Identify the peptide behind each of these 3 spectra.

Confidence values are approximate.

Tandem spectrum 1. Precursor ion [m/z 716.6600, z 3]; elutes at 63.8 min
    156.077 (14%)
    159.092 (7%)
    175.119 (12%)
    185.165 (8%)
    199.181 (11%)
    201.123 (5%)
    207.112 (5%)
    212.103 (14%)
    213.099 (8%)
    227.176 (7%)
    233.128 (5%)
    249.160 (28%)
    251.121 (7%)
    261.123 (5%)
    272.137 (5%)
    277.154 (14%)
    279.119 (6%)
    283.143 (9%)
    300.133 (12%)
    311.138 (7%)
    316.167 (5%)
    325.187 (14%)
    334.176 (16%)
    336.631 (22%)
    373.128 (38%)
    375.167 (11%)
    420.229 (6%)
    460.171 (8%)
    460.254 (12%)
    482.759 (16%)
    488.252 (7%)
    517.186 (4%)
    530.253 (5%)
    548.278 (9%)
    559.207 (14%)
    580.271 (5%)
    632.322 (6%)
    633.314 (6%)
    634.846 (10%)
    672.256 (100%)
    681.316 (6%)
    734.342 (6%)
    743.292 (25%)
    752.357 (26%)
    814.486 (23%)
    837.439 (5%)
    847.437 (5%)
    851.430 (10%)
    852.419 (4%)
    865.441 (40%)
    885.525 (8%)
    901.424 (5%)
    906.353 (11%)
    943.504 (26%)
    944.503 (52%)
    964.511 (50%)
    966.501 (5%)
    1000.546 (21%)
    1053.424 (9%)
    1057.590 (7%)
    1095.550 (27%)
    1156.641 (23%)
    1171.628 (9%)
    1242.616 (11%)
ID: IAEHETALVMFYAP(+15.99)WC(+57.02)GH [95%]
Protein match: Protein disulfide-isomerase (PSYICH_LOCUS4166, A0A9P0CMB4)
Protein's organism: Psylliodes chrysocephalus
Specificity: one end was not made by the enzyme
Ion assignments: y(1) at 156.08, imm(W) at 159.09, y(2) at 213.10, int. MF-CO at 251.12, int. P(+15.99)W-CO at 272.14, int. MF at 279.12, int. FY-CO at 283.14, int. P(+15.99)W at 300.13, int. FY at 311.14, y(5)++ at 336.63, y(3) at 373.13, b(9)++ at 482.76, int. P(+15.99)WC(+57.02)G at 517.19, b(10)++ at 548.28, y(4) at 559.21, b(5) at 580.27, y(5) at 672.26, b(6) at 681.32, y(6) at 743.29, b(7) at 752.36, b(8)-H2O at 847.44, b(8) at 865.44, y(7) at 906.35, b(9) at 964.51, y(8) at 1053.42, b(10) at 1095.55, b(11) at 1242.62

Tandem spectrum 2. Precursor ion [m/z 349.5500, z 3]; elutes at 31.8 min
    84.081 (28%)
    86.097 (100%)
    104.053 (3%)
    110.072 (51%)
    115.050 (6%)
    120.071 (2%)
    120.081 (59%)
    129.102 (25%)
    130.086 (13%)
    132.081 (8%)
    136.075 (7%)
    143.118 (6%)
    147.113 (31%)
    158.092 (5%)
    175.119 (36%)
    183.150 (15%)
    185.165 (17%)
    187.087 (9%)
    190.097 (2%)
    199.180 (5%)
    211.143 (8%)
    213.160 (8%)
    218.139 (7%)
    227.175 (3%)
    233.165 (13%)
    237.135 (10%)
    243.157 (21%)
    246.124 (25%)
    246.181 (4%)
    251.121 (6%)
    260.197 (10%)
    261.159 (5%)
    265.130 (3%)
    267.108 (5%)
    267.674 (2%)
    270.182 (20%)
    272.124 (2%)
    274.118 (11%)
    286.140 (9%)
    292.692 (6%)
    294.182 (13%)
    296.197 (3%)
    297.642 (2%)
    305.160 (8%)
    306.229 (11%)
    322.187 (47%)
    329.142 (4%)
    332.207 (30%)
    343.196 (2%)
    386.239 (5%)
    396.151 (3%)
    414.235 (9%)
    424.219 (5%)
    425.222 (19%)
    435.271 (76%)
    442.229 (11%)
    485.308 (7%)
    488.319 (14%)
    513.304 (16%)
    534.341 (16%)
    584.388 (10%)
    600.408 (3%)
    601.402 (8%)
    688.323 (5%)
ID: VKDGLVLFR [98%]
Protein match: Protein disulfide-isomerase (PSYICH_LOCUS4166, A0A9P0CMB4)
Protein's organism: Psylliodes chrysocephalus
Ion assignments: imm(K-NH3) at 84.08, imm(L/I) at 86.10, imm(F) at 120.08, y(1)-NH3 at 158.09, y(1) at 175.12, int. LV-CO at 185.17, b(2)-NH3 at 211.14, int. LV at 213.16, y(3)++ at 218.14, int. LF-CO at 233.17, int. LF at 261.16, y(4)++ at 267.67, int. GLV at 270.18, int. DGL at 286.14, y(2)-NH3 at 305.16, y(2) at 322.19, b(3) at 343.20, int. KDGL at 414.24, y(3) at 435.27, a(5) at 485.31, b(5) at 513.30, y(4) at 534.34

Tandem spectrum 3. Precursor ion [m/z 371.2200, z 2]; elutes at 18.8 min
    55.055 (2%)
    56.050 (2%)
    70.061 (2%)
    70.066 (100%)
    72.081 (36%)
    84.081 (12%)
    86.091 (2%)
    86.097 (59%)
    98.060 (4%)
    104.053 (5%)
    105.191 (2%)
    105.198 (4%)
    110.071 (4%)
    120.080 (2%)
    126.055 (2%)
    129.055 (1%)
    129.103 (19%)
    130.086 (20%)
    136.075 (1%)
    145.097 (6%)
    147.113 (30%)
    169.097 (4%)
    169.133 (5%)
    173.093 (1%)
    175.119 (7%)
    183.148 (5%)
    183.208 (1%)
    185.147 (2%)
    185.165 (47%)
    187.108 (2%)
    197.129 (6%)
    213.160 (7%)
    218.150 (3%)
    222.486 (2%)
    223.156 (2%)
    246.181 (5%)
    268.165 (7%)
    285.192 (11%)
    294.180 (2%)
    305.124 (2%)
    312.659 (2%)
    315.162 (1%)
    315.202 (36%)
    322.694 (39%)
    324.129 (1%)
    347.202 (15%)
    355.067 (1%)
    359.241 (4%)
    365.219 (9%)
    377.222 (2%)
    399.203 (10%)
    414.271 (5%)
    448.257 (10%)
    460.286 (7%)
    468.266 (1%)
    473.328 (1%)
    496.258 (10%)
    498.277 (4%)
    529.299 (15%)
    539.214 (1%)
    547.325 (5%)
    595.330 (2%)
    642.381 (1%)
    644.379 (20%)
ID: PPVAMVK [99%]
Protein match: Protein disulfide-isomerase (PSYICH_LOCUS4166, A0A9P0CMB4)
Protein's organism: Psylliodes chrysocephalus
Specificity: one end was not made by the enzyme
Ion assignments: imm(P) at 70.07, imm(V) at 72.08, imm(K-NH3) at 84.08, imm(M) at 104.05, y(1)-H2O at 129.10, y(1)-NH3 at 130.09, y(1) at 147.11, int. PV-CO at 169.13, int. PV at 197.13, y(2) at 246.18, int. PVA at 268.17, b(3) at 294.18, y(6)++ at 322.69, b(4) at 365.22, y(3) at 377.22, int. PVAM at 399.20, y(4) at 448.26, a(5) at 468.27, b(5) at 496.26, int. PVAMV at 498.28, y(5) at 547.33, b(6) at 595.33, y(6) at 644.38

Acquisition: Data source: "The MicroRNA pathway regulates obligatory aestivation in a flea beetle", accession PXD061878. This sample is of Psylliodes chrysocephalus origin. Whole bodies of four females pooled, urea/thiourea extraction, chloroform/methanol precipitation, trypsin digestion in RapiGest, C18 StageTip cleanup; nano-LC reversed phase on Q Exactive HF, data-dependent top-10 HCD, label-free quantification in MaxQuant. Recorded for this sample: material: whole body, adult females (pool of 4). Protein cleavage by trypsin. Precursor fragmentation: HCD.